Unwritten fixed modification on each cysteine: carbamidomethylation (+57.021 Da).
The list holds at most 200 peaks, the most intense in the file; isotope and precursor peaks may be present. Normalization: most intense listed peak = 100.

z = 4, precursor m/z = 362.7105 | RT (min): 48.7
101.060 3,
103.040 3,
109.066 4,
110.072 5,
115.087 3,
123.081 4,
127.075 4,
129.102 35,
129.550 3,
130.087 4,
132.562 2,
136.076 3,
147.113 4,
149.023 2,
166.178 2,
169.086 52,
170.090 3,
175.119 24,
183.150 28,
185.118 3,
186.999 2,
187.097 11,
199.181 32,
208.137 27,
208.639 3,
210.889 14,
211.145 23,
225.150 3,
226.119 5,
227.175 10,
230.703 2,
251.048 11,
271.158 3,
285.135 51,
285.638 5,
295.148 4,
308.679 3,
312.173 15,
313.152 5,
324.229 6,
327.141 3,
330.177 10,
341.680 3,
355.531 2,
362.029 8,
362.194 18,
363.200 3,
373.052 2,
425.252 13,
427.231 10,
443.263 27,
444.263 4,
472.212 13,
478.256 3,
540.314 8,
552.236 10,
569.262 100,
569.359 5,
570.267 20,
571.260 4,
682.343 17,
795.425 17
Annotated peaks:
- imm H, 110.072
- y1, 175.119
- internal IP-CO, 183.150
- internal II-CO, 199.181
- internal IP, 211.145
- internal II, 227.175
- y4++, 285.135
- y4++ isotope, 285.638
- y2-NH3, 295.148
- y2, 312.173
- b3-NH3, 313.152
- internal IPI, 324.229
- b3, 330.177
- y5++, 341.680
- b4-H2O, 425.252
- b4, 443.263
- b4 isotope, 444.263
- y3, 472.212
- b5, 540.314
- y4-NH3, 552.236
- y4, 569.262
- y4 isotope, 570.267
- y5, 682.343
- y6, 795.425
Match: SNKIPIIIPCHR [firm]
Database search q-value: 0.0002
Source protein: methylated-DNA--[protein]-cysteine S-methyltransferase (ogt2, Q186Y0)
Organism: Clostridioides difficile
Precursor neutral mass: 1446.813 Da
Order not fixed by the main ion series: S1-K3

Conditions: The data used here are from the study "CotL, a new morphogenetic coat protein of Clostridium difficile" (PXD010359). Sample origin: Clostridioides difficile 630. Sample conditions: strain: 630; material: spores; extract: total spore proteins, urea 8 M. Protease for the digest: trypsin. The peptide ions were fragmented by HCD; the mass spectrometer was Q Exactive HF.